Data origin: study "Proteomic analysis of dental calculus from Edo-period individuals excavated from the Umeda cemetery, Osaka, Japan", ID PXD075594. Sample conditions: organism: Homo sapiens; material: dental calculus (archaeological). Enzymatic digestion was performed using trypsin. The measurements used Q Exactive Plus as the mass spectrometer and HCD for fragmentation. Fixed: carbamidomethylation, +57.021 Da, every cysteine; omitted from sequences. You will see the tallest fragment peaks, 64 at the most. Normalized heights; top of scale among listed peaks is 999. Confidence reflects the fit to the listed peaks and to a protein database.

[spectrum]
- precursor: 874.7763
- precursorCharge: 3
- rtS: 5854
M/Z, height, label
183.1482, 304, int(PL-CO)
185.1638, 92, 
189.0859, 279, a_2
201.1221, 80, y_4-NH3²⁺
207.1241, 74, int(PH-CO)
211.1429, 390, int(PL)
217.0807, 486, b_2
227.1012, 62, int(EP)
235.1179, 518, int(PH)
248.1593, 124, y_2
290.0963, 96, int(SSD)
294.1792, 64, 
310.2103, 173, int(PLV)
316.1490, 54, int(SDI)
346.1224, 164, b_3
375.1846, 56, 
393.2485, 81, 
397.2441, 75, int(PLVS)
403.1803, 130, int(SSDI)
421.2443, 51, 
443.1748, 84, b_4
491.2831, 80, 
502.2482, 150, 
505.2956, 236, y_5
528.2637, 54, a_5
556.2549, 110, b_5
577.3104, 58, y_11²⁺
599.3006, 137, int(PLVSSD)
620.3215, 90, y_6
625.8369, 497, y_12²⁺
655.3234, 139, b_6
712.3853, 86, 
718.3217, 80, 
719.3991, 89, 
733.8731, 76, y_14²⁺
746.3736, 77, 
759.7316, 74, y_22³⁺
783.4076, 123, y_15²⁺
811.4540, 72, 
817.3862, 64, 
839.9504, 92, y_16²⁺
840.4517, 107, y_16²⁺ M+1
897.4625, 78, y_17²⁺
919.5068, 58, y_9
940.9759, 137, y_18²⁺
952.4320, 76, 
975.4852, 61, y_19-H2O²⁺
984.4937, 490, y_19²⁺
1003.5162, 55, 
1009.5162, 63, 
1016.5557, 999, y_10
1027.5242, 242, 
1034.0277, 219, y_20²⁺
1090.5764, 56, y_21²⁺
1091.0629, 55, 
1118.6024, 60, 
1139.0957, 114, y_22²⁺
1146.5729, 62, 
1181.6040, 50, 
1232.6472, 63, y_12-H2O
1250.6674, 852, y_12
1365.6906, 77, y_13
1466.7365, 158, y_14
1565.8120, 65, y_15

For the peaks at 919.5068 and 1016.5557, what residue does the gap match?
A gap of 97.0489 fits proline (P), residue mass 97.0528.

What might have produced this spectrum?
SEEPLVSSDIVTDPHPSIVDSGLTK 0.99